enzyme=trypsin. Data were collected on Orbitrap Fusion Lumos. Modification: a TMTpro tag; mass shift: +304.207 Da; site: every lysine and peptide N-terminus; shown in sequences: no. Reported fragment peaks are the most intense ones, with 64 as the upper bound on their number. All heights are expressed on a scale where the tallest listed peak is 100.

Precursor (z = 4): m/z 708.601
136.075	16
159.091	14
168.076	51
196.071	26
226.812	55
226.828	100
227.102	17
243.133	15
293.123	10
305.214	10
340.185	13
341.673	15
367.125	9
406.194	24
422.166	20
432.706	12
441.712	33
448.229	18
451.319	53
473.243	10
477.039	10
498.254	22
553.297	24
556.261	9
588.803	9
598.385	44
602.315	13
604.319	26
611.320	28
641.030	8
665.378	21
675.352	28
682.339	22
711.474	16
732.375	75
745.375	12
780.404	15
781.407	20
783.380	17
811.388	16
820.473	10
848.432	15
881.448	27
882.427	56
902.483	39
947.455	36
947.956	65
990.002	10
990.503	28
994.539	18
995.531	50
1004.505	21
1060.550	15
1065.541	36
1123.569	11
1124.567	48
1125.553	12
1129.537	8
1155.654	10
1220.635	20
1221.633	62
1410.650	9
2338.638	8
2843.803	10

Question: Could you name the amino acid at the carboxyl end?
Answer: Arginine (R).

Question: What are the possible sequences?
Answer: TM(+15.99)EEALELANDTQYGLGAGVWSR (confidence 99%)

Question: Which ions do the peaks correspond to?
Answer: 136.075 is imm(Y) | 159.091 is imm(W) | 305.214 is cleaved tag | 448.229 is y3 | 553.297 is b2 | 588.803 is y11-17^2 | 604.319 is y5 | 675.352 is y6 | 682.339 is b3 | 732.375 is y7 | 811.388 is b4 | 882.427 is b5 | 902.483 is y9 | 1060.550 is b7-64 | 1065.541 is y10 | 1124.567 is b7

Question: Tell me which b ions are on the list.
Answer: b2, b3, b4, b5 and b7.

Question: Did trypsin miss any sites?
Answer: No.

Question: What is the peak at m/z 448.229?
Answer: Ion y3 is the peak at m/z 448.229: the last 3 residues (WSR), charge 1+.

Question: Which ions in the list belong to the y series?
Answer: y3, y5, y6, y7, y9 and y10.